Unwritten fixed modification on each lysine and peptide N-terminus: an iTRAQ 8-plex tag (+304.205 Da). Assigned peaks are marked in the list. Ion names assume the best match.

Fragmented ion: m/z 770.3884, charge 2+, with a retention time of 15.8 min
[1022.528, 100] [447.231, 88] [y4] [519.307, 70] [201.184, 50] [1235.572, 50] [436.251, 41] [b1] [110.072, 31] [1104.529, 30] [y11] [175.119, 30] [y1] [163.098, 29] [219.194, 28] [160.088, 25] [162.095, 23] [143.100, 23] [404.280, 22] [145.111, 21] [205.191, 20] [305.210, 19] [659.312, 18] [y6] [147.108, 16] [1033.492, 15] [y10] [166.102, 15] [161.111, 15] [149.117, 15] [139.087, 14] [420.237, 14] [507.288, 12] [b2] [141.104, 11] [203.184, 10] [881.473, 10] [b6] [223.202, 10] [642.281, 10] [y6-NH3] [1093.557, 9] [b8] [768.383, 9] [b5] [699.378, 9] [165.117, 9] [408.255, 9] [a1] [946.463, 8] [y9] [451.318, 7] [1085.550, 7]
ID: MASSSLPDGSQR, 99%
Molecular formula: C55[13C]7H106N19[15N]O23S; Monoisotopic mass: 1538.7666 Da; Precursor mass error: -2.8 ppm; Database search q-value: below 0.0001; Source protein: Neuronal intermediate filament family member 2 (A0A3Q1G6P4); Protein positions: 47-58; Taxon: Acanthochromis polyacanthus; Order not shown by the fragments: P7-D8, G9-Q11

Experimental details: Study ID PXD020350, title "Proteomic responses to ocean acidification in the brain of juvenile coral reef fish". Material from Acanthochromis polyacanthus was analysed. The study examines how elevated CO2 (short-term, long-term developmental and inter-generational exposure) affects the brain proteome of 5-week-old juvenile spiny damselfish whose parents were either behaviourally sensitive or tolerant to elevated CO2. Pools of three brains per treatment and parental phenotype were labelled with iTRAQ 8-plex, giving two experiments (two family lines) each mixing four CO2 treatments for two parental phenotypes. Sample conditions: material: whole brain; time: juvenile, 5 weeks old; extract: protein, tryptic peptides, SCX fractionated; mixed channels: control and elevated CO2 (short-term, long-term, inter-generational) for sensitive and tolerant parental phenotypes. The peptides come from proteins digested with trypsin. Instrument: Q Exactive HF.